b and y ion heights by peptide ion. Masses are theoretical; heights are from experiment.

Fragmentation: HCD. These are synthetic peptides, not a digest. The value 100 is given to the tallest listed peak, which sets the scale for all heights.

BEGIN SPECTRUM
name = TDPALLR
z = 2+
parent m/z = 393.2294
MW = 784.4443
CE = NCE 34
      Mass       Int.        ion
   175.119        100         y1
   217.082          3         b2
   285.192          4       y5++
   288.203          7         y2
   401.287          5         y3
   472.324         15         y4
   569.377         13         y5
END SPECTRUM

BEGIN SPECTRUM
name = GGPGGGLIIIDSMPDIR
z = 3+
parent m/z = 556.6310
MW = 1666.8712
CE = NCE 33
      Mass       Int.        ion
   175.119         32         y1
   212.103          6         b3
   288.203         11         y2
   326.146          3         b5
   496.251         48         b7
   609.336        100         b8
   722.420         26         b9
   835.504         17        b10
  1168.603          4        b13
END SPECTRUM

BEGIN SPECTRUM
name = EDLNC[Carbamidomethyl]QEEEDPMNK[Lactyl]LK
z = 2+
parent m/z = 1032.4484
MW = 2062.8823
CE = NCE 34
      Mass       Int.        ion
   147.113         10         y1
   245.077         28         b2
   260.197          9         y2
   358.161          8         b3
   460.313         22         y3
   472.204          7         b4
   574.356         18         y4
   705.396          5         y5
   802.449        100         y6
   917.476         18         y7
  1046.519         15         y8
  1175.561         20         y9
  1304.604         19        y10
  1432.662         10        y11
END SPECTRUM

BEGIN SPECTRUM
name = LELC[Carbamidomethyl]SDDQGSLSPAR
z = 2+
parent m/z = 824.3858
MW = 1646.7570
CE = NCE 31
      Mass       Int.        ion
   175.119         33         y1
   243.134        100         b2
   246.156          2         y2
   343.209         50         y3
   356.218         13         b3
   408.222          1       y8++
   430.241         44         y4
   465.736          1       y9++
   516.249          1         b4
   523.249          1      y10++
   543.325         11         y5
   566.765          1      y11++
   630.357         10         y6
   646.780          3      y12++
   687.378         32         y7
   703.322          5      y13++
   718.308          3         b6
   815.437         24         y8
   833.335          2         b7
   930.464         17         y9
   961.393          1         b8
  1045.491         19        y10
  1105.447          2        b10
  1132.523         54        y11
  1292.554         43        y12
  1305.563          1        b12
  1405.638         20        y13
  1534.680          1        y14
END SPECTRUM

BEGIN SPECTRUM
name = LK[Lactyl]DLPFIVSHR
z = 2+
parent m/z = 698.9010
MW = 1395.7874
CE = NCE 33
      Mass       Int.        ion
   175.119         20         y1
   312.178          3         y2
   314.207         21         b2
   399.210         11         y3
   428.245          5       y7++
   429.234         69         b3
   498.278         10         y4
   542.318          3         b4
   611.362          6         y5
   758.431          7         y6
   855.484        100         y7
   968.568         15         y8
  1083.595         41         y9
END SPECTRUM

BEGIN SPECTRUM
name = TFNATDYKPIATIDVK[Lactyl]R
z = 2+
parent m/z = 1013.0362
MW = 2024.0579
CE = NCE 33
      Mass       Int.        ion
   175.119         23         y1
   249.123         10         b2
   363.166         12         b3
   434.203          9         b4
   474.303         15         y3
   803.462          5         y6
   874.499          8         y7
   987.583          5         y8
  1084.636        100         y9
  1212.731         16        y10
  1375.794         13        y11
  1490.821          9        y12
  1591.869          6        y13
END SPECTRUM

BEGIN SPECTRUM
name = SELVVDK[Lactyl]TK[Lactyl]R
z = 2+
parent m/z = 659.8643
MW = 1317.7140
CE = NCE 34
      Mass       Int.        ion
   175.119         37         y1
   217.082         68         b2
   330.166         52         b3
   375.235          8         y2
   429.234         11         b4
   445.751          3       y6++
   476.283          9         y3
   643.330         19         b6
   676.399         28         y4
   791.426         56         y5
   890.494        100         y6
   989.563         44         y7
  1102.647         16         y8
END SPECTRUM

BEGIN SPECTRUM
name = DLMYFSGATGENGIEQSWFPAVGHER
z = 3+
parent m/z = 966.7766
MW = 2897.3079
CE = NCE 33
      Mass       Int.        ion
   175.119         36         y1
   229.118         70         b2
   304.162         11         y2
   360.159         32         b3
   441.220          8         y3
   498.242         29         y4
   597.310         10         y5
   668.347         11         y6
   765.400        100         y7
   912.469         30         y8
  1098.548         22         y9
  1115.020         13      y21++
  1185.580         28        y10
  1188.554          7      y22++
  1313.639         15        y11
  1442.681         18        y12
END SPECTRUM

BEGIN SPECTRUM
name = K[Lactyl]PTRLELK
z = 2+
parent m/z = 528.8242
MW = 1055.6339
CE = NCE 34
      Mass       Int.        ion
   147.113         98         y1
   260.197        100         y2
   298.176         71         b2
   389.239         11         y3
   399.224         55         b3
   399.229         55       b6++
   502.324         12         y4
   856.525          5         y7
END SPECTRUM